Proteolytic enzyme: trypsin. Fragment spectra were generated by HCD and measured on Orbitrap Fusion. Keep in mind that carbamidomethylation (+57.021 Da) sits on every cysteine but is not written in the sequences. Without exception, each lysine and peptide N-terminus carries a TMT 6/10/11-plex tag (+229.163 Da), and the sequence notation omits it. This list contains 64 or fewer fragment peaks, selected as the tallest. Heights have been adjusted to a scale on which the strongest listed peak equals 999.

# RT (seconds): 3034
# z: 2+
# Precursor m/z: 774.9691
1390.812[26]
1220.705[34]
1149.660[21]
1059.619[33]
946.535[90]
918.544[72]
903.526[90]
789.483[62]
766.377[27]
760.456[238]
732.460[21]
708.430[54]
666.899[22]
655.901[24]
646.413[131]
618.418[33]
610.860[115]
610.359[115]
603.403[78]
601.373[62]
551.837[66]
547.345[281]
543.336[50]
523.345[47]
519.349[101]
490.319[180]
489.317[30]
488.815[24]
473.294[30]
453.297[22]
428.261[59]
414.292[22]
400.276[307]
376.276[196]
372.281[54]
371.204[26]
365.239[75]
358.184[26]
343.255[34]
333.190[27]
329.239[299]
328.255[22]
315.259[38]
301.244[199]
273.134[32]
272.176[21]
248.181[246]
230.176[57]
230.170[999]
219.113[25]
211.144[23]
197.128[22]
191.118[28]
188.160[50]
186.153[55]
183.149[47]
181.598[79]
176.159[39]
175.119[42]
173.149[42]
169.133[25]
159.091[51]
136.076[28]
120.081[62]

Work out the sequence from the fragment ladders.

For the precursor at m/z 774.9691 in charge state 2+, the neutral mass is 1547.924 Da.

Starting from water plus a proton (19.018), the y series reads from the C-terminus:
y1 376.276: +357.258 = K(+229.16)
y2 490.319: +114.043 = N
y3 603.403: +113.084 = L/I
y4 789.483: +186.080 = W
y5 903.526: +114.043 = N
y7 1149.660: +246.134 = a gap that fits F + V (order open)
y8 1220.705: +71.045 = A
End of the y ladder to MH+: 328.23 = V with the terminal +229.16

b fragments, read from the N-terminus, starting with one proton (1.007):
b1 329.239: +328.232 = V with the terminal +229.16
b2 400.276: +71.037 = A
b3 547.345: +147.069 = F
b4 646.413: +99.068 = V
b5 760.456: +114.043 = N
b6 946.535: +186.079 = W
b7 1059.619: +113.084 = L/I
Mass difference, last b ion to MH+ minus H2O: 471.30 = a gap that fits K(+229.16) + N (order open)

Peptide match VAFVNWINK; calc. mass 1547.923 Da. The masses do not tell L from I, so that choice is not read from the ladders.

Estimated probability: 99%
Peaks accounted for: {"120.081": "immonium F", "159.091": "immonium W", "191.118": "internal-AF-CO", "219.113": "internal-AF", "230.170": "intact tag", "301.244": "a1", "329.239": "b1", "372.281": "a2", "376.276": "y1", "400.276": "b2", "473.294": "y2-NH3", "490.319": "y2", "519.349": "a3", "547.345": "b3", "603.403": "y3", "610.860": "y8(2+)", "618.418": "a4", "646.413": "b4", "732.460": "a5", "760.456": "b5", "789.483": "y4", "903.526": "y5", "918.544": "a6", "946.535": "b6", "1059.619": "b7", "1149.660": "y7", "1220.705": "y8"}